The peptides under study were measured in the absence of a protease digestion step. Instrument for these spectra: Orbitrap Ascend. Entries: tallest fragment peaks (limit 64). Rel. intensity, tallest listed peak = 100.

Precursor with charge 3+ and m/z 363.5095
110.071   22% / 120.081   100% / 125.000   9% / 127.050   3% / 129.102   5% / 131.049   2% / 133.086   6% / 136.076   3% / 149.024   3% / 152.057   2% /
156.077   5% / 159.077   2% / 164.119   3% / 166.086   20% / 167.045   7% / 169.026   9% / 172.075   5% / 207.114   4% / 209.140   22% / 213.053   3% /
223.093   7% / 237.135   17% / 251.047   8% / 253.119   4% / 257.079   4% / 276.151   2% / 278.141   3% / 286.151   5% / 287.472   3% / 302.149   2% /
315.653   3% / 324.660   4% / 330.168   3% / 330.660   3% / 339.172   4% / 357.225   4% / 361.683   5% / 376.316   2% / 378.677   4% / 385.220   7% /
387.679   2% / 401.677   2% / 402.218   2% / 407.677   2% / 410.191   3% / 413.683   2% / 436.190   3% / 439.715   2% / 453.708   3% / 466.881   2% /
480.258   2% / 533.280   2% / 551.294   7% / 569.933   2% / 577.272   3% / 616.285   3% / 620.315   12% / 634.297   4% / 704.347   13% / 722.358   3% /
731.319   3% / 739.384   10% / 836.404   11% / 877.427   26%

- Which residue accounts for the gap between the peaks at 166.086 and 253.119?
  Taking the difference yields 87.033, in agreement with serine (S), residue mass 87.032.

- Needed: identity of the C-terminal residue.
  Phenylalanine (F).

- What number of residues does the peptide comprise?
  Residues: 10.

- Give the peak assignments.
  110.07: imm. H
120.08: imm. F
166.09: y1
209.14: a2
237.14: b2
253.12: y2
276.15: b5++
324.66: b6-NH3++
361.68: b7++
410.19: b8-NH3++
453.71: b9-NH3++
480.26: b4
533.28: b5-H2O
551.29: b5
704.35: b7-H2O
722.36: b7
836.40: b8

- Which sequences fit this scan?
  HVKDANGNSF
Probability: 99%

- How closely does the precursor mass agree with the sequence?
  The theoretical value, m/z 363.5088, yields a relative error of +1.8 ppm.